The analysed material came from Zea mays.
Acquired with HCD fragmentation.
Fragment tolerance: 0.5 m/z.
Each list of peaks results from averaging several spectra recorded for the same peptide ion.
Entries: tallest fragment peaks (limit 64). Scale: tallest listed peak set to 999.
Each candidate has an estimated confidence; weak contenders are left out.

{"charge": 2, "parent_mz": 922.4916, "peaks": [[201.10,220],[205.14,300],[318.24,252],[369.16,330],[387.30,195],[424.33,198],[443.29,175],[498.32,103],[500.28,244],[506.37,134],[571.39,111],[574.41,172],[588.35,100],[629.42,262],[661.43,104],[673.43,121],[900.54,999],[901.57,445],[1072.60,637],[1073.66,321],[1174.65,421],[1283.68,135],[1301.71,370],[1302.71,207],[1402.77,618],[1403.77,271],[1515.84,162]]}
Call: QVTLTQTATPDDVLVSR - 90%
Mods: none
Formula: C78H134N22O29
Monoisotopic mass: 1842.9687 Da
Share of listed intensity explained: 57%
Cleavages seen: 5 of 16
Annotated peaks:
424.33 b4-18
900.54 y8
901.57 y8 iso1
1072.60 y10
1073.66 y10 iso1
1283.68 y12-18
1301.71 y12
1302.71 y12 iso1
1402.77 y13
1403.77 y13 iso1
1515.84 y14